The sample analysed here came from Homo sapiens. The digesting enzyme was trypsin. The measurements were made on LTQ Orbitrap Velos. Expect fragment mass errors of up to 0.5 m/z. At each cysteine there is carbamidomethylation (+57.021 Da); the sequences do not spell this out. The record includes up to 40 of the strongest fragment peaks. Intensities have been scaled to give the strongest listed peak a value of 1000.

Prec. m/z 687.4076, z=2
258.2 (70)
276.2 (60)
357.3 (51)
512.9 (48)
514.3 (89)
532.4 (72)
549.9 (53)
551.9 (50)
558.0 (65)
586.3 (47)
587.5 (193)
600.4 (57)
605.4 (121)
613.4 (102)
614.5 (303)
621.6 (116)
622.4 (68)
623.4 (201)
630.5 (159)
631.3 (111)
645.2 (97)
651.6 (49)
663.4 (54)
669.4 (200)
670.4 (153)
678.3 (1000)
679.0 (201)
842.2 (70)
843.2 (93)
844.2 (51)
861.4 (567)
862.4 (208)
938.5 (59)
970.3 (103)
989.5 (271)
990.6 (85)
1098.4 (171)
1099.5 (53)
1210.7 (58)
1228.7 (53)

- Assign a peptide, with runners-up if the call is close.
  - ISALKSEIQKEK | high

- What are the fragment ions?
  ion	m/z
y2	276.2
y4	532.4
y5	645.2
y7	861.4
y8	989.5
y9(2+)	551.9
y10(2+)	587.5
b6	600.4
b8	842.2
b9	970.3
b10	1098.4
b10(2+)	549.9
b11(2+)	614.5
y4-H2O	514.3
y7-H2O	843.2
b11-NH3	1210.7
a4	357.3
precursor-H2O(2+)	678.3
y7 M+1	862.4
y8 M+1	990.6
b10 M+1	1099.5